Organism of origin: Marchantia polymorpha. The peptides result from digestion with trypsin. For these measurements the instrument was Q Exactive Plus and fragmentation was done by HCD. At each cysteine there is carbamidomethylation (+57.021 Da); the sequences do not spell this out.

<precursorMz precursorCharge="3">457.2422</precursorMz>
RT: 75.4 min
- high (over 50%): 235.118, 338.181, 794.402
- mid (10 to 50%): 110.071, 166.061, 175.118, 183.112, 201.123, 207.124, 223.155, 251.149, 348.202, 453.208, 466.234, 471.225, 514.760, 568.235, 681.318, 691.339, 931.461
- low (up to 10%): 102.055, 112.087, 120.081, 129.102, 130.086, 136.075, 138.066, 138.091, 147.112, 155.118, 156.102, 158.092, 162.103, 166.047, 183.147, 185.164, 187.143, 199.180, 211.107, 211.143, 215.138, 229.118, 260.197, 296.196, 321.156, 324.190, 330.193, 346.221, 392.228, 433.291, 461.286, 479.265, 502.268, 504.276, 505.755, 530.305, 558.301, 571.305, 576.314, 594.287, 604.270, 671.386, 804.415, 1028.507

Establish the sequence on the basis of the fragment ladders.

The neutral mass of the precursor (m/z 457.2422, 3+) is 1368.705 Da.

y ladder, read from the C-terminal end, beginning with water plus a proton (19.018):
y1 175.118: +156.100 = R
y2 338.181: +163.063 = Y
y3 453.208: +115.027 = D
y4 568.235: +115.027 = D
y5 681.318: +113.083 = L/I
y6 794.402: +113.084 = L/I
y7 931.461: +137.059 = H
y8 1028.507: +97.046 = P
What remains between the final y ion and the whole peptide (MH+)? 341.21 = residues not identified by this step

Series: b; read from: N-terminus; start: a proton (1.007):
b2 229.118: +228.111 = possibly D + L/I, or E + V, or M + P (order not shown)
b(n) 576.314: +347.196 = residues not identified by this step

Across the two ladders, b 229.118 to the complement of y 1028.507: 113.09 = L/I

That gives <228.111>LPHLLDDYR; these steps do not settle the rest. Any L could be I.

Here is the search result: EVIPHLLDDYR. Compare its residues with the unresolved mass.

EV accounts for the 228.111 gap (calc. 228.111).
The peptide's calculated mass is 1368.704 Da.

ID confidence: 99%
Fragment ions: 102.055 a1; 110.071 immonium H; 112.087 immonium R-NH3; 136.075 immonium Y; 158.092 y1-NH3; 175.118 y1; 201.123 a2; 207.124 internal PH-CO; 211.107 b2-H2O; 211.143 internal IP; 223.155 internal HL-CO; 229.118 b2; 235.118 internal PH; 251.149 internal HL; 321.156 y2-NH3; 324.190 b3-H2O; 338.181 y2; 348.202 internal IPH; 453.208 y3; 461.286 internal IPHL; 466.234 y7++; 505.755 y8-H2O++; 514.760 y8++; 558.301 b5-H2O; 568.235 y4; 571.305 y9++; 576.314 b5; 671.386 b6-H2O; 681.318 y5; 691.339 internal PHLLDD; 794.402 y6; 931.461 y7; 1028.507 y8